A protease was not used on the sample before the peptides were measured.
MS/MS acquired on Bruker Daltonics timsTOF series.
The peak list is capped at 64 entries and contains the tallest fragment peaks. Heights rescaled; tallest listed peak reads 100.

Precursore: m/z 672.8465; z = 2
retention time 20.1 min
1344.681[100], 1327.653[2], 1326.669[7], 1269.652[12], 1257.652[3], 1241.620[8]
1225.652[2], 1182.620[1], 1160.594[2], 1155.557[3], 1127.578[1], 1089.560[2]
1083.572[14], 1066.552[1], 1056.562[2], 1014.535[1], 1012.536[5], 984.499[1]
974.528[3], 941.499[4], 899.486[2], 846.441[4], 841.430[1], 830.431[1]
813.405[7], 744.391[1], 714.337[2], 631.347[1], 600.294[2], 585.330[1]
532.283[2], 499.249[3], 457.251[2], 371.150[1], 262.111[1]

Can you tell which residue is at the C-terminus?
G = glycine.

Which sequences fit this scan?
SPADKTNVKAAWG, probability 99%

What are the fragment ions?
prec at 1344.68; b11 at 1083.57; b12 at 1269.65; b8 at 813.41; b10 at 1012.54; y8 at 846.44; b9 at 941.50; y12 at 1257.65; y9 at 974.53; b5 at 499.25; y10 at 1089.56; y5 at 532.28; y11 at 1160.59; internal KAAW at 457.25; b7 at 714.34; b6 at 600.29; b4 at 371.15; b11-NH3 at 1066.55; y6 at 631.35

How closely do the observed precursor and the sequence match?
Theory gives m/z 672.8490; the error is then -3.7 ppm.

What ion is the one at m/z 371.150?
Peak at m/z 371.150, assigned b4: the first 4 residues (SPAD), charge 1+.

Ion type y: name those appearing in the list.
y5, y6, y8, y9, y10, y11 and y12.